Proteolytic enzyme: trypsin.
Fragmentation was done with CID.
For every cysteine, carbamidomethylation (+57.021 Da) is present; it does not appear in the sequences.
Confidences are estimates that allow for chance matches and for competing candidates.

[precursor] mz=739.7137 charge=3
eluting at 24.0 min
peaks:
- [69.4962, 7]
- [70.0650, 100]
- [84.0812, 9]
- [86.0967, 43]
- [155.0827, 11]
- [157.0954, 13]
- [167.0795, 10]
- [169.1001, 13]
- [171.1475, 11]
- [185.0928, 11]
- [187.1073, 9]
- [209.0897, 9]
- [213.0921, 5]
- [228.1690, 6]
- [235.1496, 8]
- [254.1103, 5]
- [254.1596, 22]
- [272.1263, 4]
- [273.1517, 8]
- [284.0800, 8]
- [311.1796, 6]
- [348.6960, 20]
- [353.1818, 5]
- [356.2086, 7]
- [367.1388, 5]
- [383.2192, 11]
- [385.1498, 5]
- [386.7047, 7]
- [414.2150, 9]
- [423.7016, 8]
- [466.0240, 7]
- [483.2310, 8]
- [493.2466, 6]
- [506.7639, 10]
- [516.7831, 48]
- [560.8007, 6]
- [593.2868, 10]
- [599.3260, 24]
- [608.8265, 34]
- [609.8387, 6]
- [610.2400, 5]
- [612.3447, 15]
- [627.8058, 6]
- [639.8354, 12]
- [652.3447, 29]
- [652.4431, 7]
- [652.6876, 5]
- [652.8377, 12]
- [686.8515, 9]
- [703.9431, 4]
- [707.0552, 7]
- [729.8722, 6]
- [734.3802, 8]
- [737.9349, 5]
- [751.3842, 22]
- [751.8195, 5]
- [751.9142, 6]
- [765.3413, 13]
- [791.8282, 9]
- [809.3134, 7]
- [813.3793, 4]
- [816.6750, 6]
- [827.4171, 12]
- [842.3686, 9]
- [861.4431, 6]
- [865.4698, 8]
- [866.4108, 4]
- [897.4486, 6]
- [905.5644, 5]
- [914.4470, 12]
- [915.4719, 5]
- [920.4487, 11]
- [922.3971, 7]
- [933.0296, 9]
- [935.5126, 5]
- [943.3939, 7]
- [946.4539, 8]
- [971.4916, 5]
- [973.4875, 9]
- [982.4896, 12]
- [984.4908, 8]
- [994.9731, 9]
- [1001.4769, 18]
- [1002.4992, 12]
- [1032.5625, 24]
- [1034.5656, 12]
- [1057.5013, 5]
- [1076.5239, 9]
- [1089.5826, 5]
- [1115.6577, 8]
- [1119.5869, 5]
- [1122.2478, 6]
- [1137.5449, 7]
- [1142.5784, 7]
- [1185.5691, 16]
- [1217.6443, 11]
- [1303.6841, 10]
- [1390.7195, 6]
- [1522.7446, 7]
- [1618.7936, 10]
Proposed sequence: RPTPFPMSSPSPALDFWKR
Estimated confidence: 0.98
Lower-ranked matches: none close
Mods: none | Theoretical neutral mass: 2216.1201 Da | Cleavages seen: 10 of 18 | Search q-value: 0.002 | Termini: one end was not made by the enzyme
Peak annotations: 70.0650 imm. P | 84.0812 imm. K-NH3 | 86.0967 imm. L/I | 157.0954 SP-CO internal | 167.0795 SP-H2O internal | 169.1001 b3-H2O++ | 185.0928 SP internal | 254.1596 b2 | 348.6960 b6++ | 353.1818 PSPA internal | 414.2150 b7++ | 516.7831 y8++ | 593.2868 b11++ | 599.3260 b5 | 608.8265 y10++ | 652.3447 y11++ | 686.8515 y12-H2O++ | 751.3842 y5 | 827.4171 b7 | 914.4470 b8 | 935.5126 y7 | 973.4875 y17-H2O++ | 982.4896 y17++ | 1001.4769 b9 | 1032.5625 y8 | 1119.5869 y9 | 1185.5691 b11 | 1303.6841 y11 | 1390.7195 y12 | 1618.7936 y14